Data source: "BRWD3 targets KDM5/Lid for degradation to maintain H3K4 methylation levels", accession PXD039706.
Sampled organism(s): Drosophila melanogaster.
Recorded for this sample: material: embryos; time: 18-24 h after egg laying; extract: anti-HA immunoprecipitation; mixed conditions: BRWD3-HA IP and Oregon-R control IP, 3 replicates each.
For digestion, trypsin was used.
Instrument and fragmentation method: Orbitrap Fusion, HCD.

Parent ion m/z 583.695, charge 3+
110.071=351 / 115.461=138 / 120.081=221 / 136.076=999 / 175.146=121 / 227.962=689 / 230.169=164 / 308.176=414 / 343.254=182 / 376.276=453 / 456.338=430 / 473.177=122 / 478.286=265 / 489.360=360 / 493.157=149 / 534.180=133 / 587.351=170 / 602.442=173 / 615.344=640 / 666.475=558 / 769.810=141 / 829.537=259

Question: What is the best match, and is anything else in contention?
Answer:
1. [TMT6plex]-LLPLYASC[Carbamidomethyl]LLK[TMT6plex] (prob. 99%)

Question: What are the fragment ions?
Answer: 136.076 [imm. Y], 230.169 [tag ion], 343.254 [b1+], 376.276 [y1+], 456.338 [b2+], 489.360 [y2+], 602.442 [y3+], 666.475 [b4+], 829.537 [b5+]

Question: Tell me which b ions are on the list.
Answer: b1, b2, b4 and b5.

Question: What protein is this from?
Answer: Secretory 24CD, isoform C (Sec24CD, M9PC99), residues 1003 to 1013.

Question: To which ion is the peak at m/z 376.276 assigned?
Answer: The peak at m/z 376.276 is assigned to y1+, which represents the last residue (K), charge 1+.